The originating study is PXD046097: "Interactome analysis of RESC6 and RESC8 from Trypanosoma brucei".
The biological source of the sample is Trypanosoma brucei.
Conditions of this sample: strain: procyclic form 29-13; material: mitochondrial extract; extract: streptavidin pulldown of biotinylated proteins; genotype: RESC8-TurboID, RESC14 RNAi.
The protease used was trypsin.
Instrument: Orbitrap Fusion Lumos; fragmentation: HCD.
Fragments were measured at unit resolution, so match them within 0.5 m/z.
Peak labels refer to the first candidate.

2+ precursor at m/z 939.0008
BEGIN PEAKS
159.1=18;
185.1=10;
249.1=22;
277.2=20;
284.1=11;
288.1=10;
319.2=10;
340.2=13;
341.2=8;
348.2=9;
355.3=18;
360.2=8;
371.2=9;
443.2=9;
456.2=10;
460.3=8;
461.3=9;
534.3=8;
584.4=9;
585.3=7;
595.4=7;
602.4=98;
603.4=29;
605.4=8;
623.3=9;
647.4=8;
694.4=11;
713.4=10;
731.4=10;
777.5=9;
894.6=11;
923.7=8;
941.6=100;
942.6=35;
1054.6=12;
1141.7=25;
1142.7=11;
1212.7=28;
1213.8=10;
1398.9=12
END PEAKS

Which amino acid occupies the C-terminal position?
K, lysine.

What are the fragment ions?
- y3+ +ATK, 319.2
- y5+ +PW, 602.4
- y6+ +E, 731.4
- y8+ +PL, 941.6
- y9+ +I, 1054.6
- y10+ +S, 1141.7
- y11+ +A, 1212.7
- y12+ +W, 1398.9
- b2+ +IY, 277.2
- y5-H2O+, 584.4
- y6-H2O+, 713.4
- y8-H2O+, 923.7
- b3-H2O+, 360.2
- b4-H2O+, 461.3
- b5-H2O+, 647.4
- a2+, 249.1
- immonium W, 159.1
- y5+ 13C, 603.4
- y8+ 13C, 942.6
- y10+ 13C, 1142.7
- y11+ 13C, 1213.8

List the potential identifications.
IYTTWASIPLEPWATK
Assignment confidence: very strong, 99%
Could also be: -

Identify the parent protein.
Succinate dehydrogenase subunit (Tb06.4M18.1060, Q584Q7), residues 27 to 42.

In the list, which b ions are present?
b2.